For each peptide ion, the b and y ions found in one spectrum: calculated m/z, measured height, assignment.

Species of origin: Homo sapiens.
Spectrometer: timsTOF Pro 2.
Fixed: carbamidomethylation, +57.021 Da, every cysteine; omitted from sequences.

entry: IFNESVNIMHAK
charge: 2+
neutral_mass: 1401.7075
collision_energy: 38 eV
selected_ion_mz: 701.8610
mz_values: [355.209, 375.203, 486.249, 504.245, 599.333, 713.376, 804.389, 812.445, 899.477, 1028.519, 1142.562, 1185.572, 1289.631]
intensity_values: [370, 612, 894, 718, 639, 665, 291, 595, 555, 1000, 599, 339, 344]
ann: ["y3", "b3", "y4", "b4", "y5", "y6", "b7", "y7", "y8", "y9", "y10", "b10", "y11"]

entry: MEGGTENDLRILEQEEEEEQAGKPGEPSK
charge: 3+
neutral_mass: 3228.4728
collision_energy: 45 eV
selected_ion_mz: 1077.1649
mz_values: [331.198, 614.314, 793.878, 870.468, 998.527, 1051.963]
intensity_values: [453, 1000, 906, 779, 646, 387]
ann: ["y3", "y6", "b14++", "y9", "y10", "b18++"]

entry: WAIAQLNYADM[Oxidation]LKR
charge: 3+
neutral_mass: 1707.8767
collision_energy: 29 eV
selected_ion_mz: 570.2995
mz_values: [303.214, 442.245, 563.333, 634.327, 669.845, 726.387, 761.906, 912.461, 1026.504, 1267.646]
intensity_values: [856, 803, 720, 992, 1000, 849, 917, 689, 371, 379]
ann: ["y2", "b4", "y4", "y10++", "y11++", "y12++", "y13++", "y7", "y8", "y10"]

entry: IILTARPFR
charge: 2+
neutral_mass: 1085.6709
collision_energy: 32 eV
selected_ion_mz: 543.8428
mz_values: [340.259, 419.240, 441.307, 512.344, 575.341, 646.378, 668.445, 747.426, 765.498, 860.510, 912.567]
intensity_values: [648, 605, 535, 589, 627, 124, 854, 1000, 875, 654, 541]
ann: ["b3", "y3", "b4", "b5", "y4", "y5", "b6", "y6", "b7", "y7", "b8"]

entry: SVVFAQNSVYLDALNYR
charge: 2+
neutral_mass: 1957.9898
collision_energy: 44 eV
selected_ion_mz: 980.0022
mz_values: [286.176, 338.182, 433.245, 452.225, 504.282, 565.309, 632.340, 636.346, 746.383, 751.373, 833.415, 864.457, 932.484, 1027.521, 1095.547, 1126.589, 1208.631, 1213.621, 1323.658, 1327.664, 1394.695, 1455.723, 1507.779, 1526.760, 1673.828]
intensity_values: [543, 396, 1000, 344, 332, 374, 551, 812, 238, 392, 698, 559, 125, 483, 460, 264, 340, 302, 264, 521, 328, 204, 279, 646, 87]
ann: ["b3", "y2", "b4", "y3", "b5", "y4", "b6", "y5", "b7", "y6", "b8", "y7", "b9", "y8", "b10", "y9", "b11", "y10", "b12", "y11", "b13", "y12", "b14", "y13", "y14"]

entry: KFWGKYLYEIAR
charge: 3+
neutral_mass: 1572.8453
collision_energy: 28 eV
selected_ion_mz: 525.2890
mz_values: [488.283, 649.848, 651.346, 723.382, 764.430, 810.430, 927.493]
intensity_values: [1000, 935, 772, 478, 505, 457, 342]
ann: ["y4", "y10++", "y5", "y11++", "y6", "b6", "y7"]

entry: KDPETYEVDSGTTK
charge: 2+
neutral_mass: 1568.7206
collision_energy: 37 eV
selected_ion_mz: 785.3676
mz_values: [493.262, 608.289, 734.336, 836.400, 863.378, 962.447, 999.463, 1100.511, 1229.553, 1326.606, 1441.633]
intensity_values: [912, 635, 812, 686, 1000, 302, 428, 956, 258, 421, 201]
ann: ["y5", "y6", "b6", "y8", "b7", "b8", "y9", "y10", "y11", "y12", "y13"]

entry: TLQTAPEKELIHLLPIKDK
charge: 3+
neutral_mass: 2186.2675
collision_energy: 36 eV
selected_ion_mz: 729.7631
mz_values: [390.235, 444.245, 482.303, 499.761, 515.282, 600.372, 681.375, 713.456, 723.956, 737.917, 794.459, 826.540, 837.003, 923.046, 963.575, 963.599, 987.075, 1111.599, 1224.683, 1587.911]
intensity_values: [842, 570, 1000, 800, 885, 352, 643, 618, 503, 830, 436, 412, 727, 721, 509, 527, 764, 630, 806, 406]
ann: ["y3", "b4", "y8++", "b9++", "b5", "y5", "b12++", "y6", "y12++", "b13++", "b14++", "y7", "y14++", "y16++", "b17++", "y8", "y17++", "b10", "b11", "b14"]

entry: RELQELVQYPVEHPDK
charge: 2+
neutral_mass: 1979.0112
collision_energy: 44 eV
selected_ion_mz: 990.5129
mz_values: [868.489, 984.479, 996.547, 1159.611, 1453.732]
intensity_values: [981, 581, 1000, 667, 857]
ann: ["b7", "y8", "b8", "b9", "y12"]